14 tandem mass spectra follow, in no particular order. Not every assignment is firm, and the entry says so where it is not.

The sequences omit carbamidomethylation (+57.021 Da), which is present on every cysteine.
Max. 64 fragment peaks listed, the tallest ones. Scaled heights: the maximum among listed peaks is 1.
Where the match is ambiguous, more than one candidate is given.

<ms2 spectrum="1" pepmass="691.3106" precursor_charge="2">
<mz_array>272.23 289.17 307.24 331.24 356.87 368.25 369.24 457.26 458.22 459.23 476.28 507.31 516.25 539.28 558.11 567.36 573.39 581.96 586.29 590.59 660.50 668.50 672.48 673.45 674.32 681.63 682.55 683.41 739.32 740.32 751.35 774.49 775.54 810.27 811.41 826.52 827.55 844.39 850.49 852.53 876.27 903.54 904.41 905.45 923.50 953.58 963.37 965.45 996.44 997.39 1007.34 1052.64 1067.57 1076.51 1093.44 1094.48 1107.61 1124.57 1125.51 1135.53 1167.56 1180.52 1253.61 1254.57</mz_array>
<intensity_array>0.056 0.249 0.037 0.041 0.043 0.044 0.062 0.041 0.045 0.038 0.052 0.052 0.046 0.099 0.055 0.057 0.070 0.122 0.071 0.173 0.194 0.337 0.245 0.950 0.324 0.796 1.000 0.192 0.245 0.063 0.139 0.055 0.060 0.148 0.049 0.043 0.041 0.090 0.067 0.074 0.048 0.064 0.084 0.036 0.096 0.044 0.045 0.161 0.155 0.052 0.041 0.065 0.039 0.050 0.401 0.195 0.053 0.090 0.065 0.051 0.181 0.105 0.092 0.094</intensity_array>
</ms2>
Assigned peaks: 682.55 (parent-H2O++), 1093.44 (b9), 289.17 (y2), 739.32 (y6), 1094.48 (b9 iso1), 996.44 (y8), 810.27 (y7), 1253.61 (y10), 1124.57 (y9), 1125.51 (y9 iso1), 740.32 (y6 iso1), 369.24 (b3-NH3), 567.36 (y4), 272.23 (y2-NH3), 997.39 (y8 iso1), 1076.51 (b9-NH3), 811.41 (y7 iso1), 368.25 (b3-H2O)
Best match: KEQWAGS[+27.9949]YDNR
How sure: 90%
Close rivals: none close

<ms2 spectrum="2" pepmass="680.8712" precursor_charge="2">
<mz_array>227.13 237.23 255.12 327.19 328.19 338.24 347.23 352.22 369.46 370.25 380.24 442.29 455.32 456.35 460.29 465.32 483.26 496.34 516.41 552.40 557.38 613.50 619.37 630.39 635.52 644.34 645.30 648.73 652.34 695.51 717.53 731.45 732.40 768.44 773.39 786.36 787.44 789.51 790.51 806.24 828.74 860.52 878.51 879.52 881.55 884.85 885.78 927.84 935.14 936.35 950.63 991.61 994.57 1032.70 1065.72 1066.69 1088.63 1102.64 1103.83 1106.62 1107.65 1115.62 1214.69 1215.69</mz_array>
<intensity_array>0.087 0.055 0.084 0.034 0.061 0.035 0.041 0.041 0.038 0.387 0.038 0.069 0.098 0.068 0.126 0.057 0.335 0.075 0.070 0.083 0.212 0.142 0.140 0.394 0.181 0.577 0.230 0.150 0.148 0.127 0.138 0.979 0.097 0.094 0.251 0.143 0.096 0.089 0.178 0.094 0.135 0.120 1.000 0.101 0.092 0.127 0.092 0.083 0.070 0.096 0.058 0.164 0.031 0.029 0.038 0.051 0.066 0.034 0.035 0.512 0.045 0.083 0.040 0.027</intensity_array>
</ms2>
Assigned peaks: 878.51 (y8), 731.45 (y7), 644.34 (y6), 1106.62 (y10), 630.39 (b5), 370.25 (b3), 483.26 (b4), 645.30 (y6 iso1), 557.38 (y5), 991.61 (y9), 786.36 (b7-H2O), 717.53 (b6), 460.29 (y4), 860.52 (y8-H2O), 879.52 (y8 iso1), 455.32 (a4), 732.40 (y7 iso1), 227.13 (a2), 255.12 (b2), 1115.62 (b10), 496.34 (y9++), 442.29 (y4-H2O), 1088.63 (y10-H2O), 328.19 (y3-NH3), 465.32 (b4-H2O), 237.23 (b2-H2O), 1107.65 (y10 iso1), 352.22 (b3-H2O), 1214.69 (b11), 327.19 (y3-H2O), 1215.69 (b11 iso1)
Best match: [+42.0106]-VIDLFSSPDVVK
How sure: 85%
Close rivals: none close

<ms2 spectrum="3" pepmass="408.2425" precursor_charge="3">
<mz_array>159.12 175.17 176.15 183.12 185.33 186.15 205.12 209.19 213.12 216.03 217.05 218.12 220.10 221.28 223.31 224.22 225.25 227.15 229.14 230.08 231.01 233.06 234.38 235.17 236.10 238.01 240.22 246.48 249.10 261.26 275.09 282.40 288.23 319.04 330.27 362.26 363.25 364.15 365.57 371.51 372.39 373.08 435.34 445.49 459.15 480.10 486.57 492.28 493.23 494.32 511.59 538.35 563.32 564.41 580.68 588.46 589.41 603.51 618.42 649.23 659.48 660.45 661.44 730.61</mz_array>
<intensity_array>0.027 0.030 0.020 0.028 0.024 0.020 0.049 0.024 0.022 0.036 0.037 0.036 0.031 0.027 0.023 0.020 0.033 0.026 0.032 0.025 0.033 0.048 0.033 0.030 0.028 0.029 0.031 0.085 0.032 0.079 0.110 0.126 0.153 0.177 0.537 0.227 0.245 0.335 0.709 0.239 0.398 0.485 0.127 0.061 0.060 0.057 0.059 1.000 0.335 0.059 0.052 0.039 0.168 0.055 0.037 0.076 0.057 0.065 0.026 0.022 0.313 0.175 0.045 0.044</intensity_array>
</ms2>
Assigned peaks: 492.28 (y4), 365.57 (b7++), 330.27 (b6++), 493.23 (y4 iso1), 659.48 (b6), 660.45 (b6 iso1), 563.32 (y5), 288.23 (y2), 435.34 (y3), 282.40 (y5++), 588.46 (b5), 564.41 (y5 iso1), 730.61 (b7), 175.17 (y1)
Best match: KVFVNAAGFLR isolated at M+1
How sure: 99%
Close rivals: none close

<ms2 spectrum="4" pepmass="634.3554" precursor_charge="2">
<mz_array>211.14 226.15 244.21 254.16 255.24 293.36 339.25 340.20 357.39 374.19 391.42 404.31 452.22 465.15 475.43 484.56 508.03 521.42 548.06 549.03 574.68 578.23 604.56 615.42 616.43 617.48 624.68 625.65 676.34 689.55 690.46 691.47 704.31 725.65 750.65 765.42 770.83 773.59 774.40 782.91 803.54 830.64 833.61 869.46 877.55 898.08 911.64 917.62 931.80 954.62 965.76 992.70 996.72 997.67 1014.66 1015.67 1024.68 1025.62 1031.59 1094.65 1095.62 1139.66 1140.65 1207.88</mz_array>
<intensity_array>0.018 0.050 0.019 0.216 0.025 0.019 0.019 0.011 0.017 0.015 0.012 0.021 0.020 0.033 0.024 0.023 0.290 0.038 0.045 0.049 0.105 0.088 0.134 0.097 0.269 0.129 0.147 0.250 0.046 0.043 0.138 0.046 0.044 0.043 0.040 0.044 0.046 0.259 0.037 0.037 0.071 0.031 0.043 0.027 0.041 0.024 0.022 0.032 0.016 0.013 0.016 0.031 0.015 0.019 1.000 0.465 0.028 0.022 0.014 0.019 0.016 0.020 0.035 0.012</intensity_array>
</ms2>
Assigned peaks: 1014.66 (y9), 1015.67 (y9 iso1), 508.03 (y9++), 616.43 (y5-NH3), 625.65 (parent-H2O++), 254.16 (b2), 690.46 (y6), 617.48 (y5-NH3 iso1), 615.42 (y5-H2O), 578.23 (b5), 803.54 (y7), 691.47 (y6 iso1), 917.62 (y8), 1024.68 (b9), 1025.62 (b9 iso1), 911.64 (b8), 244.21 (y2)
Best match: [+26.0157]-INPNLGEFLPK
How sure: 90%
Close rivals: none close

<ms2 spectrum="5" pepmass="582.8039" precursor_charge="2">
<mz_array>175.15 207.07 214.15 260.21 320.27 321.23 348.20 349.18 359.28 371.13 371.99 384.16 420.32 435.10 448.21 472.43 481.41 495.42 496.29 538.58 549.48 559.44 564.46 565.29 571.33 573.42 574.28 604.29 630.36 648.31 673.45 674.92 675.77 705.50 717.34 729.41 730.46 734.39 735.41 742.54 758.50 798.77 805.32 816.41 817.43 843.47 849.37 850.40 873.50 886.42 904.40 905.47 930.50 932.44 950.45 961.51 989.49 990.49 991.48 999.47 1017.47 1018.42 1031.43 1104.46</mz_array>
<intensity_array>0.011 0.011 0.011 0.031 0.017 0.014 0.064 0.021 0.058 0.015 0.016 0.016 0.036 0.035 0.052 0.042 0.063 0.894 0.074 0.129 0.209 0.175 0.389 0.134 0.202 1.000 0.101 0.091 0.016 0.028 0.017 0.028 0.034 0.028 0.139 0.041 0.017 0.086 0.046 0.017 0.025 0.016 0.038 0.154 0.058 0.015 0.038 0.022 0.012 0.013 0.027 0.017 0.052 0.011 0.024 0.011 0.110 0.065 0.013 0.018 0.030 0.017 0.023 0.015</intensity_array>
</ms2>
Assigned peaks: 573.42 (y4), 816.41 (b7-H2O), 990.49 (b8), 348.20 (b3), 930.50 (y7), 1017.47 (y8), 1018.42 (y8 iso1), 991.48 (b8 iso1), 175.15 (y1)
Best match: FSLDEQ[+0.9840]IRR
How sure: 40%
Close rivals: EM[+15.9949]ASGLAEVIK isolated at M+1, probability 20%; FSLDEQIR[+0.9840]R, probability 5%

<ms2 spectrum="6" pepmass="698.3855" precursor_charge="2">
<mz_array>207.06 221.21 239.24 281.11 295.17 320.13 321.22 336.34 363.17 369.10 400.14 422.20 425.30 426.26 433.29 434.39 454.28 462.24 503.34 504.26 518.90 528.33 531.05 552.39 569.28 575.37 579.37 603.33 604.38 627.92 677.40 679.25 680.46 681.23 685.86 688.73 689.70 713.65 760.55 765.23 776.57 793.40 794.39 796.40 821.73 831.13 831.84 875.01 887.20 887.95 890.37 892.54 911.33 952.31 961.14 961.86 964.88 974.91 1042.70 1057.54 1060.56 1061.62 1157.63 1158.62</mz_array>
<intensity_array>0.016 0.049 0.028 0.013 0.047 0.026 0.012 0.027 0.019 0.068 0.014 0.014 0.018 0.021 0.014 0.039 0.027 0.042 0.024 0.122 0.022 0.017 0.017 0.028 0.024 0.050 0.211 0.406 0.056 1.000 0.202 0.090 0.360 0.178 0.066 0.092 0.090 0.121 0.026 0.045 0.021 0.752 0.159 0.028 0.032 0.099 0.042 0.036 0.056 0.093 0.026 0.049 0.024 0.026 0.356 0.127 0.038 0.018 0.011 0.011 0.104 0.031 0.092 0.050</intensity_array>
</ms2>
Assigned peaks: 627.92 (y12++), 793.40 (y7), 603.33 (b6), 579.37 (y11++ or y5-H2O), 794.39 (y7 iso1), 504.26 (b5), 1060.56 (y10), 1157.63 (y11), 679.25 (y6-NH3), 604.38 (b6 iso1), 575.37 (a6), 1158.62 (y11 iso1), 221.21 (b2-H2O), 892.54 (y8), 1061.62 (y10 iso1), 239.24 (b2), 320.13 (y2-H2O)
Best match: [+27.9949]-LPPPAVPVTASYR
How sure: 90%
Close rivals: none close

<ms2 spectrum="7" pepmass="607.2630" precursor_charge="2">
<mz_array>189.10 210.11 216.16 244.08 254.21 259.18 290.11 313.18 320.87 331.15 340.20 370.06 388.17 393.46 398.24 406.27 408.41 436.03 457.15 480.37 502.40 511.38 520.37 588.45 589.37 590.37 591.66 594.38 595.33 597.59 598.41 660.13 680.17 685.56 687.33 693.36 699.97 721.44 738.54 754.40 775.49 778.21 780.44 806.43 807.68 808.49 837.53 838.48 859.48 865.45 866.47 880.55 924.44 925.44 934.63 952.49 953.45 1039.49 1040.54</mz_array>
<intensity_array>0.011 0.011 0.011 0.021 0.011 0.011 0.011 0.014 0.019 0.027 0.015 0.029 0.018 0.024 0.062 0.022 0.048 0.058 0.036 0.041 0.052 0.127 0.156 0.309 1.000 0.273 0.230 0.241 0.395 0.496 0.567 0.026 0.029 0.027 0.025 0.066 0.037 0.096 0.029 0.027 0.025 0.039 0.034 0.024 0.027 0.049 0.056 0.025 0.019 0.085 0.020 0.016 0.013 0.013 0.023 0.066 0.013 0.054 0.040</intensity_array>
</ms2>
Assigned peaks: 598.41 (parent-H2O++), 594.38 (y6), 520.37 (y11++ or y5-NH3), 511.38 (y11-H2O++), 865.45 (y9), 693.36 (y7), 808.49 (y8), 408.41 (y4), 331.15 (b4-H2O), 806.43 (b9), 406.27 (b5), 244.08 (b3-H2O), 866.47 (y9 iso1), 388.17 (b5-H2O)
Best match: SSSSGS[+27.9949]VGESSSK
How sure: 85%
Close rivals: none close

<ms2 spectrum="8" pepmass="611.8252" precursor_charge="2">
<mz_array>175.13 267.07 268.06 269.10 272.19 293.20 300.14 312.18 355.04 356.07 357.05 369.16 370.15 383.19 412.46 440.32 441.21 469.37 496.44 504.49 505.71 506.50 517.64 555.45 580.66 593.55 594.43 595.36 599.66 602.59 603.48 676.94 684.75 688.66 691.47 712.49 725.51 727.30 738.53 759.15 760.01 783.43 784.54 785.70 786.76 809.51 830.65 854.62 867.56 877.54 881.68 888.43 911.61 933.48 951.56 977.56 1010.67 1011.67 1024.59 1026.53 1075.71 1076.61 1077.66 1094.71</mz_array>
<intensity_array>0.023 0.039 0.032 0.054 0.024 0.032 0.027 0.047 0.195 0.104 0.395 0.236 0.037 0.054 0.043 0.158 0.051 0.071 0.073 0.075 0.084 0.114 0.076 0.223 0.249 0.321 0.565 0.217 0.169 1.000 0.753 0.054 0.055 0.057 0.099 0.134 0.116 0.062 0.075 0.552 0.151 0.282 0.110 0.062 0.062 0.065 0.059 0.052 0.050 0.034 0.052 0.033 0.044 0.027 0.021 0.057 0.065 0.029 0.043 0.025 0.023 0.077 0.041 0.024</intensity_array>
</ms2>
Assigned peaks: 602.59 (parent-H2O++), 357.05 (y6++), 783.43 (y7), 369.16 (b4), 440.32 (b5), 712.49 (y6), 784.54 (y7 iso1), 1076.61 (b11), 496.44 (y4), 727.30 (b8), 977.56 (b10), 854.62 (y8), 441.21 (b5 iso1), 312.18 (b3), 911.61 (y9), 1077.66 (b11 iso1), 370.15 (b4 iso1), 1026.53 (y10)
Best match: [+26.0157]-LGDGAAESLHVK
How sure: 75%
Close rivals: none close

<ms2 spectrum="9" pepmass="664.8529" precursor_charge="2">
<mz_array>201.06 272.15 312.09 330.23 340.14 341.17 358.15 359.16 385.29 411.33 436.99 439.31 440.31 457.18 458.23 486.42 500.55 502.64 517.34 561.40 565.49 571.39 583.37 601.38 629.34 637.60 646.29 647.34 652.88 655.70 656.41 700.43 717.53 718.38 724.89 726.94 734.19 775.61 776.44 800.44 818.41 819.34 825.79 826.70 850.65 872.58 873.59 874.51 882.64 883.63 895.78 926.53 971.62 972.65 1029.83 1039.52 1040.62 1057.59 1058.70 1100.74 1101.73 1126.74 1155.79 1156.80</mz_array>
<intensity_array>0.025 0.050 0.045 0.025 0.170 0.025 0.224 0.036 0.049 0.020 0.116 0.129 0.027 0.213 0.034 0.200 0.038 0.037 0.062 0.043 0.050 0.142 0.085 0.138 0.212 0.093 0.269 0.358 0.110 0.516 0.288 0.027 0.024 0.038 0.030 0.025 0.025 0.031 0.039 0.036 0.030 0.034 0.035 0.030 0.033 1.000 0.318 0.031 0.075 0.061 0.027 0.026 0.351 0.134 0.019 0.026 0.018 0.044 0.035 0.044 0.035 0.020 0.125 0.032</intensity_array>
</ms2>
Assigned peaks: 872.58 (y7), 655.70 (parent-H2O++), 971.62 (y8), 873.59 (y7 iso1), 358.15 (b2), 457.18 (b3), 486.42 (y8++), 340.14 (b2-H2O), 972.65 (y8 iso1), 439.31 (b3-H2O), 436.99 (y7++), 272.15 (y2), 385.29 (y3), 1100.74 (y9), 1057.59 (b8), 359.16 (b2 iso1), 1101.73 (y9 iso1), 1058.70 (b8 iso1), 458.23 (b3 iso1), 775.61 (y6), 440.31 (b3-H2O iso1), 1039.52 (b8-H2O), 926.53 (b7-H2O), 330.23 (a2), 201.06 (a1)
Best match: [+42.0106]-WEVPYNLLPR
How sure: 60%
Close rivals: none close

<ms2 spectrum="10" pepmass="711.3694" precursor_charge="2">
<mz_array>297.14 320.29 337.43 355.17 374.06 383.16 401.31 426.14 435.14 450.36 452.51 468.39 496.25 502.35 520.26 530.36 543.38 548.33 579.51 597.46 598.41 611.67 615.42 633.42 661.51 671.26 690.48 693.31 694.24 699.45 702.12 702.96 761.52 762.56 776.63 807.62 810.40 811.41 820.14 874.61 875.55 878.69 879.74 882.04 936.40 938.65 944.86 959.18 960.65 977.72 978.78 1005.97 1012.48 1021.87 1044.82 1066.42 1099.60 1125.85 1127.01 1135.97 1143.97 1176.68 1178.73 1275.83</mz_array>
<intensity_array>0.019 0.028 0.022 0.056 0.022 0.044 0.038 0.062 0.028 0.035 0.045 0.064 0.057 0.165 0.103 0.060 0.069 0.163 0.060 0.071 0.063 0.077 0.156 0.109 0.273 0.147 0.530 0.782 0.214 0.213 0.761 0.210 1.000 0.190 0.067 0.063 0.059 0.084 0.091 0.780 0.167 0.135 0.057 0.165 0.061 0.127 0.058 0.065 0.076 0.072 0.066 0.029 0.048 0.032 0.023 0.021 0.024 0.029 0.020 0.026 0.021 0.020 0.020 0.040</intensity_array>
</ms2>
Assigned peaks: 761.52 (y7), 874.61 (y8), 702.12 (parent-H2O++), 690.48 (y6), 661.51 (b6), 762.56 (y7 iso1), 875.55 (y8 iso1), 548.33 (b5), 633.42 (a6), 520.26 (a5), 811.41 (b8-H2O), 530.36 (b5-H2O), 1275.83 (b12), 435.14 (b4), 1044.82 (y10), 1176.68 (a11)
Best match: [+27.9949]-FSDGLIAPDFLAK
How sure: 85%
Close rivals: FS[+27.9949]DGLIAPDFLAK, probability 5%
Too few site-determining ions to place the modification firmly.

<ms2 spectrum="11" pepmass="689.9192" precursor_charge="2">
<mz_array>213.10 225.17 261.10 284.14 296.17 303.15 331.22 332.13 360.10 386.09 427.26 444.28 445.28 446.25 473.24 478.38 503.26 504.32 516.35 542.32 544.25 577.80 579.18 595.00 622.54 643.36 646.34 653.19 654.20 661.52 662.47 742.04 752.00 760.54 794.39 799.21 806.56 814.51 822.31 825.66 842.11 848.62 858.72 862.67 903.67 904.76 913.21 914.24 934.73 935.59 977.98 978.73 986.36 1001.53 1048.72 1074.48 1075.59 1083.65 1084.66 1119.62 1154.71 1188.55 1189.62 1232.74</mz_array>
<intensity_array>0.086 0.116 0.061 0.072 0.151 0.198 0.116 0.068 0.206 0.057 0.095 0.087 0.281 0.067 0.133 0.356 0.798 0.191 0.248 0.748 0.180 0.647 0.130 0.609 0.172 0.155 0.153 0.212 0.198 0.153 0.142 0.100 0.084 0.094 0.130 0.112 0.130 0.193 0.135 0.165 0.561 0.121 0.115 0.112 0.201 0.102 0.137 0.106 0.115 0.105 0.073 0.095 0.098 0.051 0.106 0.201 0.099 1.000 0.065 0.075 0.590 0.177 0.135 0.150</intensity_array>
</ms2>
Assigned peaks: 1083.65 (y10), 542.32 (y10++), 577.80 (y11++), 1154.71 (y11), 814.51 (y7), 296.17 (b3), 1232.74 (b12), 822.31 (b8), 331.22 (y3), 225.17 (b2), 1048.72 (b10), 986.36 (y9), 427.26 (y4-NH3), 444.28 (y4), 1119.62 (b11), 1084.66 (y10 iso1)
Best match: [+26.0157]-VVAPTAEQILAIK
How sure: 75%
Close rivals: none close

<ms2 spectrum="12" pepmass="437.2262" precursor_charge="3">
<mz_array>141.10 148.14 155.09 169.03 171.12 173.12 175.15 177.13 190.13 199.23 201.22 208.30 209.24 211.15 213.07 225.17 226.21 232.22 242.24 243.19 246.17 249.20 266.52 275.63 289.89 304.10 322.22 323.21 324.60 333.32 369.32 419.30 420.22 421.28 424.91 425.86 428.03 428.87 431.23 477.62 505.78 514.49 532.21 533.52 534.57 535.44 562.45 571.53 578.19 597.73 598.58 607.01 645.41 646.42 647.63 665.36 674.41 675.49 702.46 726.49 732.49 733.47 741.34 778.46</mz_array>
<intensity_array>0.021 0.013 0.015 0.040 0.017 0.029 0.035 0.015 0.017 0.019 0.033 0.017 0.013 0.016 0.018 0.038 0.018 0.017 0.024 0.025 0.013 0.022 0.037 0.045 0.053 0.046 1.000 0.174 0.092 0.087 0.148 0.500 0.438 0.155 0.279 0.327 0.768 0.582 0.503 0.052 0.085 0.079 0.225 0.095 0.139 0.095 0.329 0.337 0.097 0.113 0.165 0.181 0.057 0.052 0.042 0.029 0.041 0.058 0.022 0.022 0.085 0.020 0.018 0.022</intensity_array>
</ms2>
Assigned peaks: 431.23 (parent-H2O+++), 571.53 (y10++), 532.21 (y4), 607.01 (y11++), 369.32 (y3), 578.19 (b6), 324.60 (b7-NH3++ or b7-H2O++), 333.32 (b7++), 732.49 (y6), 645.41 (y5), 289.89 (b6++), 169.03 (b2), 175.15 (y1), 665.36 (b7), 778.46 (b8), 141.10 (a2), 733.47 (y6 iso1)
Best match: PANASHSLYPPR
How sure: 99%
Close rivals: none close

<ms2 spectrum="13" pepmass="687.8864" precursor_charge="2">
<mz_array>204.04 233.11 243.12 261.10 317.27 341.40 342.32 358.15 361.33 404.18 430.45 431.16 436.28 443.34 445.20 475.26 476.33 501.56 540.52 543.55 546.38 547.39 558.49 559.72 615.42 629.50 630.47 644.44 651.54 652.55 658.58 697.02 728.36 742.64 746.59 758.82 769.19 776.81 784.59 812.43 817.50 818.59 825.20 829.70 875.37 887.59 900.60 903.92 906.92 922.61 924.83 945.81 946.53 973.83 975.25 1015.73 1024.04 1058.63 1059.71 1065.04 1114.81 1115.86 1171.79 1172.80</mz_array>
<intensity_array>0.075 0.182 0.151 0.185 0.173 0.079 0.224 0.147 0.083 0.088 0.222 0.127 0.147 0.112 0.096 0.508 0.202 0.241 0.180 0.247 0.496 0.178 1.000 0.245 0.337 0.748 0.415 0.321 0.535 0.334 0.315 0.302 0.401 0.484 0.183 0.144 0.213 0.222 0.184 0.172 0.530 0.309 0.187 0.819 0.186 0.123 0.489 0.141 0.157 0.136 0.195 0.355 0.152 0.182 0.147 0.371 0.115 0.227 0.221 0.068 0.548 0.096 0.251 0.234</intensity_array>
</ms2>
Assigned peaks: 558.49 (y6), 829.70 (y9), 629.50 (y7), 1114.81 (y12), 817.50 (b8), 475.26 (b4), 546.38 (b5), 900.60 (y10), 742.64 (y8), 1015.73 (y11), 615.42 (b6-H2O), 818.59 (b8 iso1), 1171.79 (b12), 501.56 (y5), 1172.80 (b12 iso1), 1058.63 (b11), 342.32 (b3-H2O), 430.45 (y4), 476.33 (b4 iso1), 746.59 (b7), 540.52 (y6-H2O), 547.39 (b5 iso1), 317.27 (y3), 1115.86 (y12 iso1)
Best match: [+26.0157]-FSVDASLAGAIIGK
How sure: 85%
Close rivals: none close

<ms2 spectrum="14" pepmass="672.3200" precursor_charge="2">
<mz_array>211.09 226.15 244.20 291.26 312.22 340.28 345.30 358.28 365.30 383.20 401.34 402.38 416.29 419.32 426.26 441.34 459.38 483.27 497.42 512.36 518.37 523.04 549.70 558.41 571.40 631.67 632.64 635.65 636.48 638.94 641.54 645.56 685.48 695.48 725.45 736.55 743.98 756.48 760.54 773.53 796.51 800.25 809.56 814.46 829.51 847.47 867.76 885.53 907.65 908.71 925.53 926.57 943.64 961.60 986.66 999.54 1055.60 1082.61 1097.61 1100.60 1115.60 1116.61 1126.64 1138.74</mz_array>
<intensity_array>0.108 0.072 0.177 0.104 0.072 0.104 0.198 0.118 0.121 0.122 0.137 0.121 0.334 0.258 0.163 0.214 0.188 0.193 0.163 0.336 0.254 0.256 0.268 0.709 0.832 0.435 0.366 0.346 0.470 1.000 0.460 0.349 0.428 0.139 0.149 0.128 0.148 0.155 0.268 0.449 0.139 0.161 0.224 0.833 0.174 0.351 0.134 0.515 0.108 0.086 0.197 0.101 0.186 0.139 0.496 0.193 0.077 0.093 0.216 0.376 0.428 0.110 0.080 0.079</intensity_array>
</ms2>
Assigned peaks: 814.46 (y7), 571.40 (y5), 558.41 (y10++), 885.53 (y8), 986.66 (y9), 773.53 (b7), 685.48 (y6), 1115.60 (y10), 1100.60 (b10), 512.36 (b5-H2O), 1097.61 (y10-H2O), 441.34 (b4-H2O), 345.30 (y3), 999.54 (b9), 459.38 (b4), 244.20 (y2), 756.48 (b7-NH3), 796.51 (y7-H2O), 358.28 (b3), 1116.61 (y10 iso1), 340.28 (b3-H2O), 1082.61 (b10-H2O), 226.15 (y2-H2O)
Best match: [+42.0106]-VSETAENPETPK
How sure: 85%
Close rivals: none close

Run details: Organism of origin: Arabidopsis thaliana. Proteins were proteolysed with trypsin. The measurements were made on LTQ Orbitrap Velos. Fragment masses are of low resolution, good to about 0.5 m/z.